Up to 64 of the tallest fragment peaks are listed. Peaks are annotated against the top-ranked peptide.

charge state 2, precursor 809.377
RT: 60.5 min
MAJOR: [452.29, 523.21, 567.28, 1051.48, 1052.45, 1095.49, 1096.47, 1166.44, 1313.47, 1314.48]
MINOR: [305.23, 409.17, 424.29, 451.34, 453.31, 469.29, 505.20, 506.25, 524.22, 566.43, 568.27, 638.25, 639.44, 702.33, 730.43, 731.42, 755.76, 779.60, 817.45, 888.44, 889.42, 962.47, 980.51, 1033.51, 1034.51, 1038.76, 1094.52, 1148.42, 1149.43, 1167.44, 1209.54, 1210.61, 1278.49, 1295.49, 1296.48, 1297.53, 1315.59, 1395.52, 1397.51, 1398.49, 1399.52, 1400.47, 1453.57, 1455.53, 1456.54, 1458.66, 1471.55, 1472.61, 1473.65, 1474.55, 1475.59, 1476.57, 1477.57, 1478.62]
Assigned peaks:
  409.17 y3
  523.21 y4
  638.25 y5
  888.44 y7
  1051.48 y8
  1166.44 y9
  452.29 b1
  567.28 b2
  730.43 b3
  817.45 b4
  980.51 b5
  1095.49 b6
  1209.54 b7
  1296.48 b8
  305.23 y2-NH3
  505.20 y4-H2O
  506.25 y4-NH3
  1033.51 y8-H2O
  1148.42 y9-H2O
  1149.43 y9-NH3
  962.47 b5-H2O
  1278.49 b8-H2O
  424.29 a1
  702.33 a3
  453.31 b1 iso1
  524.22 y4 iso1
  568.27 b2 iso1
  639.44 y5 iso1
  731.42 b3 iso1
  889.42 y7 iso1
  1052.45 y8 iso1
  1096.47 b6 iso1
  1167.44 y9 iso1
  1210.61 b7 iso1
  1297.53 b8 iso1
Suggested sequence: (+304.21)-FDYSYDNSFR [confident, 99%]
PTMs: an iTRAQ 8-plex tag on the N-terminus
Chemical formula: C67[13C]7H100N17[15N]O23
Explained intensity: 72%
Cleavages seen: 8 of 9
Protein match: Teneurin transmembrane protein 3 (Tenm3, A0ABK0M886)
Position in protein: 2038-2047
Observed mass: 1616.739 Da
Order taken from the database: F9-R10

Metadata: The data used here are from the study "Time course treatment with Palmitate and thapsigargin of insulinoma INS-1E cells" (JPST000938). This sample is of Rattus rattus origin. The sample: material: INS-1E insulinoma cells; strain: INS-1E. Proteins were cut into peptides with trypsin. MS2 spectra: CID, acquired on LTQ Orbitrap Velos. Fragment m/z values are accurate only to about 0.5.